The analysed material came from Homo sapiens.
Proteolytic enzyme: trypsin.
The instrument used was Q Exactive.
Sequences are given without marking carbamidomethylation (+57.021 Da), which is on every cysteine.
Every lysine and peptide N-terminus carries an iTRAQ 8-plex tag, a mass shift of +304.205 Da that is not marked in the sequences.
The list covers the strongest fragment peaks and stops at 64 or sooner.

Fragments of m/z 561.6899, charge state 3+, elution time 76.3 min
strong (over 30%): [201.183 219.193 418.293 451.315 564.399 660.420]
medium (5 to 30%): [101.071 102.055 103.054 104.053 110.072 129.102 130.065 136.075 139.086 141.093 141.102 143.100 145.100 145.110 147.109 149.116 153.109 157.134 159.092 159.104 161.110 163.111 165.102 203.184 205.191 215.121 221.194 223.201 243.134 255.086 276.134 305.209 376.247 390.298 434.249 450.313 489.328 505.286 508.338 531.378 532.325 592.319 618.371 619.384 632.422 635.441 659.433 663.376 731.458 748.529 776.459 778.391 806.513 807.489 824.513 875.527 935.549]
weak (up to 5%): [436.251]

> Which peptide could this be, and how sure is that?
1. LLEFQLALK (99%)

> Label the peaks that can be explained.
y1 = 451.315, y2 = 564.399, y3 = 635.441, y4 = 748.529, b1 = 418.293, b2 = 531.378, b3 = 660.420, b4 = 807.489, b5 = 935.549, a1 = 390.298, a3 = 632.422, Imm-Q = 101.071, Imm-E = 102.055, intact tag = 305.209